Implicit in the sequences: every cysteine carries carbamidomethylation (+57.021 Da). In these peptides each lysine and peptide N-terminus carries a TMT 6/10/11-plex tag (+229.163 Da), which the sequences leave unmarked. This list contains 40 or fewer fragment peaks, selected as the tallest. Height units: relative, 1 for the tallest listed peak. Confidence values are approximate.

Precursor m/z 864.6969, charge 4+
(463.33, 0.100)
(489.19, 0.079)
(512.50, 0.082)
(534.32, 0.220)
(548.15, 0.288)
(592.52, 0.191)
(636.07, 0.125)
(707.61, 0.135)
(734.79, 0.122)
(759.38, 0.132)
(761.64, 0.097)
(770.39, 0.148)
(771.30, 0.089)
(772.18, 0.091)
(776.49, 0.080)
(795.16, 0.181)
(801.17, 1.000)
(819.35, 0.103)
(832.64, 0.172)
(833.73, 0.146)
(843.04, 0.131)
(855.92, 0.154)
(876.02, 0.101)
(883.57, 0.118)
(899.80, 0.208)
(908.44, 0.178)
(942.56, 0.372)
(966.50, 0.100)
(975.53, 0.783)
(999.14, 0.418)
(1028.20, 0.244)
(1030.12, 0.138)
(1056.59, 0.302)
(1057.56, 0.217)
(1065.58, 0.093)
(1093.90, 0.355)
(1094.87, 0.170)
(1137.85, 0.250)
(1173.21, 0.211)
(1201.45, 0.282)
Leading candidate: MQPLALGTAASGADQSGEQKPAEGAAAEGQR
Est. probability: 90%
Alternatives: none in contention
Modified residues: only the fixed ones
Chemical formula: C138[13C]8H241N41[15N]2O51S
Monoisotopic mass: 3454.7516 Da
Matched intensity: 20%
From protein: Uncharacterized protein (PAPYR_2242, A0ABQ8UPX3)
Position in protein: 200-230
Measured neutral mass: 3454.758 Da
Residues the ladder does not order: M1-A5, G7-S11, G12-Q15, S16-Q19, P21-E23, G24-R31
Fragment annotation: [(707.61, "y(12)++"), (759.38, "y(8)"), (770.39, "b(5)"), (771.30, "b(5) iso1"), (883.57, "b(6)"), (908.44, "y(16)++"), (1056.59, "y(11)"), (1057.56, "y(11) iso1"), (1093.90, "y(20)++")]

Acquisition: Sample origin: Paratrimastix pyriformis. The study maps the subcellular proteome of the free-living anaerobic flagellate Paratrimastix pyriformis, which has reduced mitochondria, using LOPIT. Differential centrifugation fractions were TMT-labelled, pooled into one multiplex and split into high-pH reversed-phase fractions, to assign proteins to organelles including those of one-carbon folate metabolism. Recorded for this sample: material: cells; tmt channels: differential centrifugation subcellular fractions (LOPIT). The proteins had been digested by trypsin. Spectra were recorded on Orbitrap Fusion using CID fragmentation. Fragment tolerance: 0.5 m/z.